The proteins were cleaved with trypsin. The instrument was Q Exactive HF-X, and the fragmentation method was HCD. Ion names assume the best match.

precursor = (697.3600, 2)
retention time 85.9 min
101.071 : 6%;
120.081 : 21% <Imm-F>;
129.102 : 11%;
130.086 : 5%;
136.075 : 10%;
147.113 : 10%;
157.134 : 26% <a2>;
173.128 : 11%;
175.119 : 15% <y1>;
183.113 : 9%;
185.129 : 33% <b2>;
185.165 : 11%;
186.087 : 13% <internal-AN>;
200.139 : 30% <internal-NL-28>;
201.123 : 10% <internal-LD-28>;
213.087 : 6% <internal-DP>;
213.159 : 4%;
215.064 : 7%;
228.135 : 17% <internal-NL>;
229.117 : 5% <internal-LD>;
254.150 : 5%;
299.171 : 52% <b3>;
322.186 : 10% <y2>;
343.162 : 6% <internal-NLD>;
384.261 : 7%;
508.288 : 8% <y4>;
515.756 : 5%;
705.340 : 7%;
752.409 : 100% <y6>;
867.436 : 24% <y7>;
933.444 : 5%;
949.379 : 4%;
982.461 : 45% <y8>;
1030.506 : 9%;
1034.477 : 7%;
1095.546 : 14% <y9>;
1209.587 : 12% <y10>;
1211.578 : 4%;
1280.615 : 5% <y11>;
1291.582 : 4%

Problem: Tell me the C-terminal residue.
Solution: R = arginine.

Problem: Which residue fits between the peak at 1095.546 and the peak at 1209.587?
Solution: Subtraction gives 114.041, which matches the residue mass of asparagine (N) (114.043).

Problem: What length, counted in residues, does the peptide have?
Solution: 12 amino acid residues.

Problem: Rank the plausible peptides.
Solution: LANLDDPFSVFR
Match probability: 99%
Other contenders: none

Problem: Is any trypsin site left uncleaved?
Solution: It has none.

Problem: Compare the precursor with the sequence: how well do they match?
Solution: Calc. m/z 697.3592, error +1.2 ppm.

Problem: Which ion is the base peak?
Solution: m/z 752.409, ion y6, the last 6 residues (PFSVFR), charge 1+.